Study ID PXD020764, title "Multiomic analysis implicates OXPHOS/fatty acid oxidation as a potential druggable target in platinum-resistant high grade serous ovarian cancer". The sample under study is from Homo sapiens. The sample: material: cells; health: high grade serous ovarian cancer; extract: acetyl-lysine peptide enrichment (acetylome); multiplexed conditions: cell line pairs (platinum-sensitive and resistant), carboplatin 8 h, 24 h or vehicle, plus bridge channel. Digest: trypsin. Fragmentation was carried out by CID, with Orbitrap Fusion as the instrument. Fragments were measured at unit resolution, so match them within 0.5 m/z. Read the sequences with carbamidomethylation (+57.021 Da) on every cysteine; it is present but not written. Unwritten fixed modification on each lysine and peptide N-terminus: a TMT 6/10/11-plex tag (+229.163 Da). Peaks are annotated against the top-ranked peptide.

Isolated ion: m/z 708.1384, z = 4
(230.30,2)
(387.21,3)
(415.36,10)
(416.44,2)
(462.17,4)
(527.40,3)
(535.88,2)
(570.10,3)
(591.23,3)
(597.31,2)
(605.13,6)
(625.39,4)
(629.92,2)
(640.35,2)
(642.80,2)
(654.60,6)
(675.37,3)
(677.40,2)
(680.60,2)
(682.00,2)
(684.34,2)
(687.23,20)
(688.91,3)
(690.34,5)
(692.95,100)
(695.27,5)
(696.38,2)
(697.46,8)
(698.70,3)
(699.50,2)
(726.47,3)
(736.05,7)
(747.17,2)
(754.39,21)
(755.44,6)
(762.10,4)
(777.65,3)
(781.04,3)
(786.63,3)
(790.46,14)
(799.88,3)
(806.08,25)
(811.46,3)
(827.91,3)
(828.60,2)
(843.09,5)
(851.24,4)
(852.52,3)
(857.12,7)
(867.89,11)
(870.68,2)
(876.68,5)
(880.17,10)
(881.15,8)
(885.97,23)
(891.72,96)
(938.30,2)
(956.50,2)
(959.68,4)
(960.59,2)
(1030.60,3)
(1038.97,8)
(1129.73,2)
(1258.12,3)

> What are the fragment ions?
692.95: y16^3+; 806.08: y19^3+; 885.97: b20^3+; 754.39: b5; 790.46: b17^3+; 415.36: b2; 1038.97: y16^2+; 755.44: b5 iso1; 625.39: b4; 462.17: y4; 762.10: y13^2+; 786.63: b10^2+; 591.23: y5; 811.46: y14^2+; 387.21: a2; 680.60: y12^2+; 416.44: b2 iso1

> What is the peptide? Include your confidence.
GQPLEPKVYTMGPPREELSSR (confidence 99%)

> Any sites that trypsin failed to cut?
2: after K7 and R15.

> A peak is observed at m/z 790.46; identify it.
m/z 790.46 = b17^3+; the first 17 residues (GQPLEPKVYTMGPPREE), charge 3+.